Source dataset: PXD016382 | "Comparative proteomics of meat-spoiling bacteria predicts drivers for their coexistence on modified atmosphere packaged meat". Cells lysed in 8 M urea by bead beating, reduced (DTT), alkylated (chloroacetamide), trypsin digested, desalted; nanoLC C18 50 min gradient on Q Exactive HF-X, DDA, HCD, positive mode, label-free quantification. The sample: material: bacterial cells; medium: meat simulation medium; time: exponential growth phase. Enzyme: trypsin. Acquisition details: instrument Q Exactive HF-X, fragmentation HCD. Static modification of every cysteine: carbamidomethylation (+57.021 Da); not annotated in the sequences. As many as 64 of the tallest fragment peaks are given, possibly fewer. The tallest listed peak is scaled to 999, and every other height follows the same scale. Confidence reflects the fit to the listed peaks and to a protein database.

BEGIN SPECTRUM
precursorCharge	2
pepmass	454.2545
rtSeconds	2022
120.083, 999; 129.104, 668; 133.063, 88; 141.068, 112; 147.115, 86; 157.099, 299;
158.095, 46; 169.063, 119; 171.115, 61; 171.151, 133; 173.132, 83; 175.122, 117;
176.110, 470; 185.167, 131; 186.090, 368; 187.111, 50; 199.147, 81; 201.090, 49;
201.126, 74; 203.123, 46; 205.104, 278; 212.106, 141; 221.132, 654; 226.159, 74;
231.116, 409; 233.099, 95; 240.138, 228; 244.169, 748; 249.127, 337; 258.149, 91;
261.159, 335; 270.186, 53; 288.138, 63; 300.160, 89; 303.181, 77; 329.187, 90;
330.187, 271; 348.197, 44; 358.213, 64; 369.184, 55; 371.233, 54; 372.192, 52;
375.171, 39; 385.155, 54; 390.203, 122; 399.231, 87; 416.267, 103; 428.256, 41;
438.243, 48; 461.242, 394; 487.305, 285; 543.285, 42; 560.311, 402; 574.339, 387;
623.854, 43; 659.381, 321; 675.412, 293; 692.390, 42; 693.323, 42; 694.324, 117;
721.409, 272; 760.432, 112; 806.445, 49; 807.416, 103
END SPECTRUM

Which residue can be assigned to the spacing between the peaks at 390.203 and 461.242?
The interval measures 71.039 and matches alanine (A), residue mass 71.037.

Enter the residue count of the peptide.
The peptide has 8 residues.

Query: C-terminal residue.
Asparagine [N].

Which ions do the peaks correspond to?
y1 133.06, y2 261.16, y3 390.20, y4 461.24, y5 560.31, y6 659.38, y7 760.43, b2 249.13, b3 348.20, y3-H2O 372.19, y5-NH3 543.29, b2-H2O 231.12, b3-H2O 330.19, a2 221.13, int. VVA 270.19, int. VAE 300.16, int. AEK 329.19, int. TVVA 371.23, int. VVAE 399.23, int. VAEK 428.26, imm F 120.08

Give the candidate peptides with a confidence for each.
FTVVAEKN
P(correct): 99%

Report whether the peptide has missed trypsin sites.
missed=1; after K7.

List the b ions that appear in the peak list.
b2 and b3.

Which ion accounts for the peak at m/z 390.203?
mz=390.203; ion=y3; description=the last 3 residues (EKN), charge 1+

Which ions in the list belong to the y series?
y1, y2, y3, y4, y5, y6 and y7.